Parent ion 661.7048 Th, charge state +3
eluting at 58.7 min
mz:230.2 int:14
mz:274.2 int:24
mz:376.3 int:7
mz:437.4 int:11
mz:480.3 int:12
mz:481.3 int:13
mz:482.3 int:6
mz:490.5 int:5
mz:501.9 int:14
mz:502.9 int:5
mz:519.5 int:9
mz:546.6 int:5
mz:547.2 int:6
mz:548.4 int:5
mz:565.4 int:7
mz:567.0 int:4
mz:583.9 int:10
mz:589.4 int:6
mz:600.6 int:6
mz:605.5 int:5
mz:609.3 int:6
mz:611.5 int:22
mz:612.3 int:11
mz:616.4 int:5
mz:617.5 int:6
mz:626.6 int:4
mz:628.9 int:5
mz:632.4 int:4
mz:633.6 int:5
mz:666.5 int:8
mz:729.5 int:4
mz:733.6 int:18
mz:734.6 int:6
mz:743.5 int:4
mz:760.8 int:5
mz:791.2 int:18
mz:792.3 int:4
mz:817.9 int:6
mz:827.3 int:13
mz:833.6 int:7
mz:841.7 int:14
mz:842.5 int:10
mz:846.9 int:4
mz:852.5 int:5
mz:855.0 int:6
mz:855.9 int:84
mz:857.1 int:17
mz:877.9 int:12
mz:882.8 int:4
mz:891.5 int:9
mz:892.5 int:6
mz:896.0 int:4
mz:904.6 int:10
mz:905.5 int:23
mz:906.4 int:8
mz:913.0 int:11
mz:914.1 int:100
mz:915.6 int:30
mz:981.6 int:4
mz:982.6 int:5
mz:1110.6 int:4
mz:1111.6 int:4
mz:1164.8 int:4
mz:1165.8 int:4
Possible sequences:
1. (+229.16)-TSFTWEELK(+229.16)EVR 99%
Chemical formula: C85[13C]8H145N19[15N]2O26
Calculated mass: 1982.0879 Da
Intensity explained: 30%
Cleavages seen: 9 of 11
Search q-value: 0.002
Measured neutral mass: 1982.093 Da
Order not fixed by the main ion series: S2-F3, L8-K9
Explained peaks: b10++ at 855.9, y2 at 274.2, b11++ at 905.5, b9++ at 791.2, y6++ at 501.9, y11++ at 827.3, y5++ at 437.4, b4 at 666.5, b3 at 565.4, b5 at 852.5, y4-NH3 at 743.5, b7 at 1110.6, b6 at 981.6

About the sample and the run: The origin of the sample is Pelagomonas calceolata. Conditions of this sample: strain: CCMP1756; material: cells; medium: Aquil synthetic seawater; mixed conditions: iron replete, deplete and resupply at high and low light, day and night, plus pooled reference; fraction: 4. The digesting enzyme was trypsin. Note that the data were acquired on LTQ Orbitrap Velos with CID fragmentation. Fragment tolerance: 0.5 m/z.